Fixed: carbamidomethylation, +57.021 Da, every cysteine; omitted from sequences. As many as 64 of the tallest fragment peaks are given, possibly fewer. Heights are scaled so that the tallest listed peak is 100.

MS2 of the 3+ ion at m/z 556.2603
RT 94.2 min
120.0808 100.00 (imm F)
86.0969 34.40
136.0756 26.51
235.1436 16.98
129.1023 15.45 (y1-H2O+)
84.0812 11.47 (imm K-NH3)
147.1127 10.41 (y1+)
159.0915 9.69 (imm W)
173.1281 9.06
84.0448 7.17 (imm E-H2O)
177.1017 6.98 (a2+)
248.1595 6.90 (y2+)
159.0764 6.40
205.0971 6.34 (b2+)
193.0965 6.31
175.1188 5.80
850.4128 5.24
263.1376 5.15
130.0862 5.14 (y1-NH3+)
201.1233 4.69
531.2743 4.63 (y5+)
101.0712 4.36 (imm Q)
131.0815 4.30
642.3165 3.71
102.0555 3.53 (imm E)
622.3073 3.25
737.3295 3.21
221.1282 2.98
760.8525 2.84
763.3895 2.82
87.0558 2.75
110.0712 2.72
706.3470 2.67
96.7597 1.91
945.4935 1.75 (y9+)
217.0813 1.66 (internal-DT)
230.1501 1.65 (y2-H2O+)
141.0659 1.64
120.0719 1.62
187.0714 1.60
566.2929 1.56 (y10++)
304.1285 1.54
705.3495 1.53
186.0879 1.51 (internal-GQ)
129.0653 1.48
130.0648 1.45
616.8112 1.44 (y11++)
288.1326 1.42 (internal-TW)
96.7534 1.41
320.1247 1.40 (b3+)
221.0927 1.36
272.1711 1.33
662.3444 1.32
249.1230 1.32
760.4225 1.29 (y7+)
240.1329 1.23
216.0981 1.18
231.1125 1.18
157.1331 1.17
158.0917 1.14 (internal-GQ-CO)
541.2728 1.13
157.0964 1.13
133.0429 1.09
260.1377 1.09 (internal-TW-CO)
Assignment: FGDDTWGQTKGPETK
Match confidence: firm
Chemical formula: C73H107N19O26
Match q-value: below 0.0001
Protein match: Calreticulin (TRIADDRAFT_63359, B3S3X6)
Residues: 342-356
Measured neutral mass: 1665.759 Da

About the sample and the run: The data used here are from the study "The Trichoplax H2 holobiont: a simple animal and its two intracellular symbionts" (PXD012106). The sample material stems from Trichoplax sp. H2. The sample: material: whole animals. The digest was prepared with trypsin. Instrument used: Q Exactive. Fragmentation used: HCD.